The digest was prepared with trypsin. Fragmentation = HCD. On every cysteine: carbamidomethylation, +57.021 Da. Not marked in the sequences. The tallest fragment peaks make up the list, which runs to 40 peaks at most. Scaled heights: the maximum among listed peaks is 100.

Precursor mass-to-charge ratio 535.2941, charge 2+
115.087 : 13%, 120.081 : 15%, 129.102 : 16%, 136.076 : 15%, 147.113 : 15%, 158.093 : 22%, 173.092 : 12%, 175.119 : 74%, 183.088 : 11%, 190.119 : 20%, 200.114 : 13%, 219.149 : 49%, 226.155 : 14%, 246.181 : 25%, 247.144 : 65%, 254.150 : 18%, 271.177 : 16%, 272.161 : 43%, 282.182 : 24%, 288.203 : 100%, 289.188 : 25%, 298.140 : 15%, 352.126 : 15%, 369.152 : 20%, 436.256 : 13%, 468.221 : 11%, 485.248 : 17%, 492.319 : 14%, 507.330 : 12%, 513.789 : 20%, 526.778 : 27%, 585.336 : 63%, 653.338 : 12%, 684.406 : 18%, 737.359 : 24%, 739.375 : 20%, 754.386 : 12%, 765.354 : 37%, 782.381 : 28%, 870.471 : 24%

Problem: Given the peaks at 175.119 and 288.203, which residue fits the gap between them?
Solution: Gap: 113.084 | Match: leucine or isoleucine (L/I) | Residue mass: 113.084

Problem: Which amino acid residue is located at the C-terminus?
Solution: Arginine [R].

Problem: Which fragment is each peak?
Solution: y1-NH3 at 158.093, y1 at 175.119, b1 at 200.114, y2-NH3 at 271.177, y2 at 288.203, int. PAE at 298.140, b3-NH3 at 369.152, b4-NH3 at 468.221, b4 at 485.248, parent-NH3++ at 526.778, y5 at 585.336, b6 at 653.338, y6 at 684.406, a7 at 754.386, b7-NH3 at 765.354, b7 at 782.381, y8 at 870.471

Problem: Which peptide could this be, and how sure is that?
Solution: [Carbamyl]-RGEVPAELR - high

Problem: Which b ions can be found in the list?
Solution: b1, b4, b6 and b7.

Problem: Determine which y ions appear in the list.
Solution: y1, y2, y5, y6 and y8.